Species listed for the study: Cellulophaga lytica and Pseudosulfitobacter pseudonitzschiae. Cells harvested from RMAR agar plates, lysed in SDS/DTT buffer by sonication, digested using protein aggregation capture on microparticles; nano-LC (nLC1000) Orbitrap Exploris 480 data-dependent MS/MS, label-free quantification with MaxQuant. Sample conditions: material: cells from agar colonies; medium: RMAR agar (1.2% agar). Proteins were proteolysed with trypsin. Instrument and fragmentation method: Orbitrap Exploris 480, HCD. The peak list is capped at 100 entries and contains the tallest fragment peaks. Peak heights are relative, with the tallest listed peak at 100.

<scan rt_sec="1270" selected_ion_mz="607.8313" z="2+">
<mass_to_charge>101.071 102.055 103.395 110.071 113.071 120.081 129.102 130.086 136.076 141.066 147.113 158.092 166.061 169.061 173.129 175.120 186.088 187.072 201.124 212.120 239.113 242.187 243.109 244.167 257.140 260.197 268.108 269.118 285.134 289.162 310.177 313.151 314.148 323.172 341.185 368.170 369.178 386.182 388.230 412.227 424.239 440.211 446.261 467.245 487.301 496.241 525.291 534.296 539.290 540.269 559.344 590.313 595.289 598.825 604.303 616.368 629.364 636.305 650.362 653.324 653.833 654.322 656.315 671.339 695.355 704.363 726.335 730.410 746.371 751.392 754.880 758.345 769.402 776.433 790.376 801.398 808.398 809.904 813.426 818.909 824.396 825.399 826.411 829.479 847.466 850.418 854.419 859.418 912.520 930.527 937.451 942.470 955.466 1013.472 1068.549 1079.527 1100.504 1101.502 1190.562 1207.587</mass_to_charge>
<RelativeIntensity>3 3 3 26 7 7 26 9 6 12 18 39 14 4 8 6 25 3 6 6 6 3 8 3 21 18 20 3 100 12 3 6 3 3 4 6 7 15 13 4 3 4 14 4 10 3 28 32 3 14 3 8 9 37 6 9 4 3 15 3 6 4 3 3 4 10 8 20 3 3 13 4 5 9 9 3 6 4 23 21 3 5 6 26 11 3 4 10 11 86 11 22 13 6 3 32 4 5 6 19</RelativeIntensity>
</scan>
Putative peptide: FHTVNGIGEIK
Match confidence: 0.99
Chemical formula: C55H87N15O16
Mass error: +2.1 ppm
Peaks accounted for:
- 147.113: y1
- 260.197: y2
- 446.261: y4
- 559.344: y5
- 616.368: y6
- 730.410: y7
- 829.479: y8
- 930.527: y9
- 534.296: y10++
- 285.134: b2
- 386.182: b3
- 656.315: b6
- 769.402: b7
- 955.466: b9
- 1068.549: b10
- 129.102: y1-H2O
- 130.086: y1-NH3
- 242.187: y2-H2O
- 912.520: y9-H2O
- 525.291: y10-H2O++
- 368.170: b3-H2O
- 467.245: b4-H2O
- 751.392: b7-H2O
- 937.451: b9-H2O
- 257.140: a2
- 598.825: precursor-H2O++
- 169.061: GE-H2O internal
- 173.129: TV-CO internal
- 187.072: GE internal
- 201.124: TV internal
- 239.113: HT internal
- 102.055: imm. E
- 110.071: imm. H
- 120.081: imm. F
Likely also present: NAGATTVQHEYYVVGGR, charge 3, m/z 607.97; its peaks: y1 175.120, b2 186.088, b3 243.109, y3 289.162, b4 314.148, y4 388.230, y5 487.301, y6 650.362, y7 813.426, y8 942.470, y9 1079.527, y10 1207.587